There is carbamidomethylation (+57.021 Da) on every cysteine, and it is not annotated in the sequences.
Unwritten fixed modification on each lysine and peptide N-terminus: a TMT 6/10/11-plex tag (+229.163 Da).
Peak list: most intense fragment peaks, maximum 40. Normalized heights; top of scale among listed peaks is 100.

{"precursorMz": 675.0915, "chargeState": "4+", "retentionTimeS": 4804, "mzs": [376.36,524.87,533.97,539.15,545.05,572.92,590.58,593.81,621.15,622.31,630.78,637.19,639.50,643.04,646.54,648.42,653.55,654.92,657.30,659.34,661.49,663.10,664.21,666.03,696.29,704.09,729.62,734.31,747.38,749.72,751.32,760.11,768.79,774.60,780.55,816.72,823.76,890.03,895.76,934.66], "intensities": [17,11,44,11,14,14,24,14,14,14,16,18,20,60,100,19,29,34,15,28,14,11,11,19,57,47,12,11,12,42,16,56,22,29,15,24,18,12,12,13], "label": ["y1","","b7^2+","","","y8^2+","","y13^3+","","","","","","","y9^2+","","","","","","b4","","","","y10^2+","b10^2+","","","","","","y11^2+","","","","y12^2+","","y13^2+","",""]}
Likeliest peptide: SESQEEM(ox)LQVFNVETHTSK
Probability: 99%
Elemental formula: C109[13C]8H187N27[15N]2O41S | Monoisotopic mass: 2696.3369 Da | Error: -0.0 ppm | Intensity explained: 41% | Bonds covered: 8 of 18 | Species: Homo sapiens | Neutral mass: 2696.337 Da

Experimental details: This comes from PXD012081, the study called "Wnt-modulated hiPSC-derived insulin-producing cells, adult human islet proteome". The sample comes from Homo sapiens. The sample: run type: fraction series; material: hiPSC-derived pancreatic endocrine cells and adult pancreatic islets (mixed in TMT pool); extract: basic pH reversed-phase peptide fraction. The sample was digested using trypsin. Setup: Orbitrap Fusion, CID. The fragment scans are low resolution (about ±0.5 m/z).